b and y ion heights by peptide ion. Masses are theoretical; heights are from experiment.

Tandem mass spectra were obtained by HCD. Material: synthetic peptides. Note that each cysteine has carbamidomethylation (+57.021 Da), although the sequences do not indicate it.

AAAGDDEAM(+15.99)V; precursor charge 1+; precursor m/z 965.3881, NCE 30
143.081  0.14 b2 / 214.119  0.22 b3 / 265.122  1.00 y2 / 336.159  0.50 y3 / 386.167  0.33 b5 / 501.194  0.27 b6 / 630.237  0.92 b7 / 701.274  0.67 b8
823.314  0.49 y8

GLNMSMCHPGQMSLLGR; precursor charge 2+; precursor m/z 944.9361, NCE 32
171.113  0.05 b2 / 175.119  0.06 y1 / 232.140  0.08 y2 / 285.156  0.13 b3 / 345.224  0.04 y3 / 458.309  0.02 y4 / 479.761  0.02 y9^2 / 503.228  0.03 b5
545.341  0.05 y5 / 548.290  0.05 y10^2 / 628.305  0.03 y11^2 / 634.269  0.02 b6 / 676.381  0.06 y6 / 693.826  0.05 y12^2 / 737.342  0.03 y13^2 / 794.299  0.03 b7
802.862  0.06 y14^2 / 804.440  0.03 y7 / 859.883  0.07 y15^2 / 861.461  0.08 y8 / 931.358  0.14 b8 / 958.514  1.00 y9 / 1095.573  0.21 y10 / 1213.491  0.02 b11
1255.603  0.15 y11 / 1386.644  0.09 y12 / 1473.676  0.10 y13 / 1604.716  0.02 y14

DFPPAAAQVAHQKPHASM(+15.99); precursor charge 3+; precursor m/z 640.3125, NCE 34
166.053  0.24 y1 / 231.094  0.02 y4^2 / 253.085  0.10 y2 / 263.103  0.16 b2 / 324.122  0.07 y3 / 360.155  0.03 b3 / 461.181  0.02 y4 / 476.227  0.06 y8^2
511.745  0.03 y9^2 / 553.275  1.00 b11^2 / 558.234  0.24 y5 / 561.280  0.02 y10^2 / 625.309  0.02 y11^2 / 660.828  0.07 y12^2 / 686.329  0.08 y6 / 696.346  0.14 y13^2
731.865  0.14 y14^2 / 780.391  0.62 y15^2 / 798.378  0.05 b8 / 814.388  0.07 y7 / 828.917  0.30 y16^2 / 951.447  0.08 y8 / 1022.484  0.07 y9

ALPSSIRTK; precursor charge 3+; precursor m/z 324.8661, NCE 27
147.113  0.01 y1 / 185.128  0.18 b2 / 248.160  0.01 y2 / 302.692  0.04 y5^2 / 346.208  0.17 y6^2 / 394.735  0.84 y7^2 / 404.262  0.04 y3 / 517.346  0.07 y4
604.378  0.45 y5 / 691.410  1.00 y6